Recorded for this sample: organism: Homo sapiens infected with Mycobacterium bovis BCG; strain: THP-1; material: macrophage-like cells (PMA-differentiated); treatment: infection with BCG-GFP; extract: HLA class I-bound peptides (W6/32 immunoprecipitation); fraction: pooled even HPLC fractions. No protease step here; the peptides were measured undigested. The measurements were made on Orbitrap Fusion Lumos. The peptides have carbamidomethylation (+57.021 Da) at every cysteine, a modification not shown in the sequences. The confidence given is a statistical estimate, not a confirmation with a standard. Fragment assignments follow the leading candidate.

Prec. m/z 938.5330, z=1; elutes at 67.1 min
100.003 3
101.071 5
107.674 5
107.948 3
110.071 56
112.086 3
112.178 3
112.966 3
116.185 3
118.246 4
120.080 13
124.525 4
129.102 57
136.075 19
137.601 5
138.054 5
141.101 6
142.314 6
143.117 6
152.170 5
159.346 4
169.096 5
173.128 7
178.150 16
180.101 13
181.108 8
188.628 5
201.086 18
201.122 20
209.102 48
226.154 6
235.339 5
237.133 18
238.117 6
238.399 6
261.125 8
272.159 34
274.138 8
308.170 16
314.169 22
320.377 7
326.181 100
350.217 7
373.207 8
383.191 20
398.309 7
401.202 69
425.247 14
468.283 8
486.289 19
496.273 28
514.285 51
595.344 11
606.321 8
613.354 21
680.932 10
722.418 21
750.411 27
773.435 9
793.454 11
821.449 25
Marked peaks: imm(H) 110.071 | a2 173.128 | internal HA-CO 181.108 | internal AE 201.086 | b2 201.122 | internal HA 209.102 | internal VH 237.133 | b3 272.159 | y3-H2O 308.170 | internal LAE 314.169 | y3 326.181 | internal LVH 350.217 | a4 373.207 | b4-H2O 383.191 | b4 401.202 | y4 425.247 | a5 486.289 | b5-H2O 496.273 | b5 514.285 | b6-H2O 595.344 | b6 613.354 | a7 722.418 | b7 750.411 | a8 793.454 | b8 821.449
Best match: SLAELVHAV, probability 0.99
Mods: none | Calculated mass: 937.5233 Da | Mass error: +2.6 ppm | Cleavages seen: 7 of 8 | Precursor neutral mass: 937.526 Da